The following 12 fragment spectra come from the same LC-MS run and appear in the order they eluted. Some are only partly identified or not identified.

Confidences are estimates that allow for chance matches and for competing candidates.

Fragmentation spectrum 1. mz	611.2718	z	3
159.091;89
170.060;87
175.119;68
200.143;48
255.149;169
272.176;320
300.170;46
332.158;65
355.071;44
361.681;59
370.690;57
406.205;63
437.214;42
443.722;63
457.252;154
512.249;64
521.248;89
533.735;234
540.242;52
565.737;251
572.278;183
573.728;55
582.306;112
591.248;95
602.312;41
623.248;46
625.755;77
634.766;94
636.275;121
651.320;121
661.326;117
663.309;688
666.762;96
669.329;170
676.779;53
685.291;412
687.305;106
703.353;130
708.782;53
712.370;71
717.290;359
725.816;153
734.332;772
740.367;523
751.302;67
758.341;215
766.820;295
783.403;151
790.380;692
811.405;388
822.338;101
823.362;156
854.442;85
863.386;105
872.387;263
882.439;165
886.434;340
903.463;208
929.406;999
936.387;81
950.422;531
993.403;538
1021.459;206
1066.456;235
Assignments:
ion	m/z
y1	175.119
y2	272.176
y7	734.332
y2-NH3	255.149
b6-NH3	636.275
b12-H2O(2+)	540.242
Proposed sequence: RSSHQGGSGGEGNSSSSPR as its M+1 isotope, doubtful

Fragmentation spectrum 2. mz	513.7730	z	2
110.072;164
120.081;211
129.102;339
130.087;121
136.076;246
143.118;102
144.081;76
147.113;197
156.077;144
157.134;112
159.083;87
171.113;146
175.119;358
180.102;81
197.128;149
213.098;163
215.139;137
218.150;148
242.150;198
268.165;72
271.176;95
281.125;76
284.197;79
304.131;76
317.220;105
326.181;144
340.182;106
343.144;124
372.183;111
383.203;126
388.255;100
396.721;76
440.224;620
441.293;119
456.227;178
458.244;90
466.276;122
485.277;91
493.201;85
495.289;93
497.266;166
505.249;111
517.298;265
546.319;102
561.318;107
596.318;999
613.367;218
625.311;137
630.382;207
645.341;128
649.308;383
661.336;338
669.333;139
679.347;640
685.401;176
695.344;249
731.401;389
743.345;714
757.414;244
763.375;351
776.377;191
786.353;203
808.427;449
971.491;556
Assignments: none
Proposed sequence: unknown

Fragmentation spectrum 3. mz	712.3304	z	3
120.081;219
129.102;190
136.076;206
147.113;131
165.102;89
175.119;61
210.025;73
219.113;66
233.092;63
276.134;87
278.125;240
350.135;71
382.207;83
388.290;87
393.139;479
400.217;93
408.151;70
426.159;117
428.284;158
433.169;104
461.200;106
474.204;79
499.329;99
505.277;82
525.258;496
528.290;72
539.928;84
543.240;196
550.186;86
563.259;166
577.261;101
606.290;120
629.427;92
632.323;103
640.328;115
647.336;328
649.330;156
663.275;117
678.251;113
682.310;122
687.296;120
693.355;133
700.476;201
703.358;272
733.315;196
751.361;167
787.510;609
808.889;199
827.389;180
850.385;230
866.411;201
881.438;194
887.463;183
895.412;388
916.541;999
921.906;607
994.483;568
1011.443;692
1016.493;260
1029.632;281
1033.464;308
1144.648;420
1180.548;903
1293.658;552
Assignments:
ion	m/z
y1	147.113
y4	505.277
y9	1180.548
y10	1293.658
y10(2+)	647.336
y12(2+)	751.361
y13(2+)	808.889
y14(2+)	866.411
b2	276.134
y1-H2O	129.102
y15-NH3(2+)	921.906
b9-NH3(2+)	543.240
internal-DQVM	474.204
imm F	120.081
Proposed sequence: FQQDDAHIFC[Carbamidomethyl]RPDQVMK, fairly confident
Modifications: carbamidomethylation on C10
Calculated monoisotopic mass: 2133.9724 Da
Intensity explained: 27%

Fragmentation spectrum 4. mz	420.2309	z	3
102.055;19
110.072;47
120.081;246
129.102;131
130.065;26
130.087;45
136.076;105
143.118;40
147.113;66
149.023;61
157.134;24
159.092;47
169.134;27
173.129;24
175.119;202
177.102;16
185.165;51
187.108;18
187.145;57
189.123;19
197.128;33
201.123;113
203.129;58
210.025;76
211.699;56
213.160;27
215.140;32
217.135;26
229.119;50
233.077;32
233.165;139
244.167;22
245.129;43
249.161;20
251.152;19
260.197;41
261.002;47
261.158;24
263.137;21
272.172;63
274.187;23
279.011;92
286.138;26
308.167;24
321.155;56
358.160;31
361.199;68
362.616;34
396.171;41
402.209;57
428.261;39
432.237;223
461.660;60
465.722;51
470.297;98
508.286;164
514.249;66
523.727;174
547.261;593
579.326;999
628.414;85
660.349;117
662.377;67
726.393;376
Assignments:
ion	m/z
y1	175.119
y2	361.199
y3	432.237
y4	547.261
y5	660.349
b4	470.297
internal-VEE	358.160
imm E	102.055
imm W	159.092
Proposed sequence: LKVEEIDAWR, fairly confident
Modifications: none
Calculated monoisotopic mass: 1257.6717 Da
Intensity explained: 24%

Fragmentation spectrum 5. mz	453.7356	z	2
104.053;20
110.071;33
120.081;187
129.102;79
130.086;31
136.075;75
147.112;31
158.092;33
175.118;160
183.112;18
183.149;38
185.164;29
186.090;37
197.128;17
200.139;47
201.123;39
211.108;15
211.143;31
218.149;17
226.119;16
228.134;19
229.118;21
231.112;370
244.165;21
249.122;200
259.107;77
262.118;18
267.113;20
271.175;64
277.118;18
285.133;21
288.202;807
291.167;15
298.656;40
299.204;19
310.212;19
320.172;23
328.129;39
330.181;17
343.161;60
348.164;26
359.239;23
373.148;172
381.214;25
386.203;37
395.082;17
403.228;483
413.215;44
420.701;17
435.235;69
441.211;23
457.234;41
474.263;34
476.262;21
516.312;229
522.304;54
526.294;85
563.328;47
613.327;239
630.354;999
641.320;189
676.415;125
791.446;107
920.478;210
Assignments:
ion	m/z
y1	175.118
y2	288.202
y3	403.228
y4	516.312
y5	630.354
b2	277.118
y1-NH3	158.092
y2-NH3	271.175
y3-NH3	386.203
y5-NH3	613.327
b2-H2O	259.107
b3-H2O	373.148
a2	249.122
internal-NI-CO	200.139
internal-ID-CO	201.123
internal-NI	228.134
internal-ID	229.118
internal-FN	262.118
internal-NID	343.161
imm F	120.081
Proposed sequence: EFNIDLR, fairly confident
Modifications: none
Calculated monoisotopic mass: 905.4607 Da
Intensity explained: 63%
Another precursor seems to contribute: MPIVEDLKYPR, charge 3, m/z 454.25; its peaks: y3 435.235, y4 563.328, y5 676.415, y7 920.478

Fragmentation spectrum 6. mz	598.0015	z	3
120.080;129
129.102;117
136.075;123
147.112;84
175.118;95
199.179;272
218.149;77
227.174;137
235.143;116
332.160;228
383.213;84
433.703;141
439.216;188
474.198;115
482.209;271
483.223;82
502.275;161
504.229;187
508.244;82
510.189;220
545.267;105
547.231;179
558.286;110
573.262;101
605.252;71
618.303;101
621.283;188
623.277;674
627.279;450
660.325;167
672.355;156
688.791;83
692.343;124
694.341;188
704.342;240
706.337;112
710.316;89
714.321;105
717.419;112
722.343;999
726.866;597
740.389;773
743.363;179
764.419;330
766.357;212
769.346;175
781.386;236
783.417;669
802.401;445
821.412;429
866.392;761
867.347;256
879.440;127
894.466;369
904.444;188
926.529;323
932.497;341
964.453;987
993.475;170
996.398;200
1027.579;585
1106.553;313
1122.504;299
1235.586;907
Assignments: none
Proposed sequence: not identified

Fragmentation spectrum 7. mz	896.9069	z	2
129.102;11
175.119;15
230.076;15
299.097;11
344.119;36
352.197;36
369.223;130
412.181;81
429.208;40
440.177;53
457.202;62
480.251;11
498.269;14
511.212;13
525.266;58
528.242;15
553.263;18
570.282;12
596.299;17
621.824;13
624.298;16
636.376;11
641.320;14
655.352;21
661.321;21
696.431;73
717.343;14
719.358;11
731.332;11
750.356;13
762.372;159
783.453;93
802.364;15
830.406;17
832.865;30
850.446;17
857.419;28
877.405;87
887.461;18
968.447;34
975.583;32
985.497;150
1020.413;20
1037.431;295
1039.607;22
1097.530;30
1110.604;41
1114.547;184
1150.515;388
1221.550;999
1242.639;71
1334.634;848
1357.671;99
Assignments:
ion	m/z
y5	636.376
y6	783.453
y8	985.497
y9	1114.547
y10	1242.639
y10(2+)	621.824
y11	1357.671
y1-H2O	129.102
y9-NH3	1097.530
Proposed sequence: [Acetyl]-MDFDKESDFGYIRK, fairly confident
Modifications: acetylation on the N-terminus
Calculated monoisotopic mass: 1791.8138 Da
Intensity explained: 15%

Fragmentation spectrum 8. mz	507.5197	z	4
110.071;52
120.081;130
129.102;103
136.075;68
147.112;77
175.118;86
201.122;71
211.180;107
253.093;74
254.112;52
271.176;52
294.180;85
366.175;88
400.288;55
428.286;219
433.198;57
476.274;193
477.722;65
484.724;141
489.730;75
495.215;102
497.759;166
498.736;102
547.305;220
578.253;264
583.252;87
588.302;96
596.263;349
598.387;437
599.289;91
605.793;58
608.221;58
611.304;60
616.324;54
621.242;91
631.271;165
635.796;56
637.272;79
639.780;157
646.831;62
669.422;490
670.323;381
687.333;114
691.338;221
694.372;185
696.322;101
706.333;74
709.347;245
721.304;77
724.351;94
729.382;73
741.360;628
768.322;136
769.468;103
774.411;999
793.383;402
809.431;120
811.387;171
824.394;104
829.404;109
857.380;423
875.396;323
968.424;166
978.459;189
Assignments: none
Proposed sequence: no peptide assigned

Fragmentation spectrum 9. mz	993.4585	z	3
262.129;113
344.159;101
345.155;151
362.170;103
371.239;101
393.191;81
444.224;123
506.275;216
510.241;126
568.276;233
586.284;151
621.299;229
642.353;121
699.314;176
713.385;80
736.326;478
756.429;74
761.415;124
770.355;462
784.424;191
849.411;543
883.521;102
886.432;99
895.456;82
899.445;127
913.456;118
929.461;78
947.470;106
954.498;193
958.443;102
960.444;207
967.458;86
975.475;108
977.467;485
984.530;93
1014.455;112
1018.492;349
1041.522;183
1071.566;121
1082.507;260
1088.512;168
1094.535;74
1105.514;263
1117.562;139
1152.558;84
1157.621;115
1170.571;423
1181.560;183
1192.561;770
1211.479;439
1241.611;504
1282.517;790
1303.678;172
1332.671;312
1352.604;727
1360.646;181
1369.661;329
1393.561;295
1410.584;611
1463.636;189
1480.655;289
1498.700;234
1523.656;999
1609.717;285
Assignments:
ion	m/z
y3	393.191
y4	506.275
y5	621.299
y6	736.326
y7	849.411
y8	977.467
y9	1105.514
y10	1192.561
y11	1352.604
y12	1480.655
y13	1609.717
b9	1041.522
b10	1170.571
b11	1241.611
b12	1369.661
b13	1498.700
y8-NH3	960.444
y9-NH3	1088.512
y12-NH3	1463.636
b8-H2O	895.456
b10-H2O	1152.558
Proposed sequence: ELLLSGHYQEAQEQC[Carbamidomethyl]SQQIDDLMSR, confident
Modifications: carbamidomethylation on C15
Calculated monoisotopic mass: 2977.3546 Da
Intensity explained: 43%

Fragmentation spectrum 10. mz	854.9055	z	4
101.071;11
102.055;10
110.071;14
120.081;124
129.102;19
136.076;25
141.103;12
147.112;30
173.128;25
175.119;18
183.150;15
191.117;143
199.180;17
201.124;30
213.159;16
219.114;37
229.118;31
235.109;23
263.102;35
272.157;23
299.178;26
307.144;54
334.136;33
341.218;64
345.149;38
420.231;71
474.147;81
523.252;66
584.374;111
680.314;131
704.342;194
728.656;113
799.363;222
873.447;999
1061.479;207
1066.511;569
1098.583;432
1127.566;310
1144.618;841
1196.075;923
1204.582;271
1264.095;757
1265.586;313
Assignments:
ion	m/z
y1	147.112
y2	307.144
y3	420.231
y5	680.314
y14(2+)	873.447
y21(2+)	1264.095
b2	219.114
b3	334.136
y1-H2O	129.102
a2	191.117
internal-DNDE	474.147
imm Q	101.071
imm E	102.055
imm H	110.071
imm F	120.081
Proposed sequence: AFDNDEVVHVDDSIDPIRDLETIQMELC[Carbamidomethyl]K, fairly confident
Modifications: carbamidomethylation on C28
Calculated monoisotopic mass: 3415.5912 Da
Intensity explained: 34%

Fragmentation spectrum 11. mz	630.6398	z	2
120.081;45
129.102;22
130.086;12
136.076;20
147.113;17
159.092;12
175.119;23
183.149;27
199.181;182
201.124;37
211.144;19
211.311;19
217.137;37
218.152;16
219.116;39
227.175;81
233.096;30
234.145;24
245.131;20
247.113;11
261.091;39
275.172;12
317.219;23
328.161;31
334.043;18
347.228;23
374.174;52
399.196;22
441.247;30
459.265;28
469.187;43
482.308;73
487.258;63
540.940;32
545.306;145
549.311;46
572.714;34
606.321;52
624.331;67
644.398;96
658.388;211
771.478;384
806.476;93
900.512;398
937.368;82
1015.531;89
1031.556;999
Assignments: none
Proposed sequence: unknown

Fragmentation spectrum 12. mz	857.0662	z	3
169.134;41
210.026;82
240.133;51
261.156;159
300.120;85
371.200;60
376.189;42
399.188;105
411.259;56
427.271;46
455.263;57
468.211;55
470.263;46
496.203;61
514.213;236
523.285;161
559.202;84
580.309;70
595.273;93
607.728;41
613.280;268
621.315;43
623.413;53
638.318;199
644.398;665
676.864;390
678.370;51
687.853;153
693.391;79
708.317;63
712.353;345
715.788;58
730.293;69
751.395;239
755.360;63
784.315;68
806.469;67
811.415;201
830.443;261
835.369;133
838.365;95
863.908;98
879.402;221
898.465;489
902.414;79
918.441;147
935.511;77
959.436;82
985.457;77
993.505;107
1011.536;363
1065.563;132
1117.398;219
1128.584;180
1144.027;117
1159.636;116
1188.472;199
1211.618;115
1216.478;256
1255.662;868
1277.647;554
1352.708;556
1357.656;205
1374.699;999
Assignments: none
Proposed sequence: unknown

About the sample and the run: Sample origin: Polytomella sp. SAG 198.80. The sample: strain: SAG 198.80; material: cells; medium: HBP medium with butyrate (1 gC/L); time: exponential growth phase. Proteins were proteolysed with trypsin. Note that the instrument was Q Exactive HF.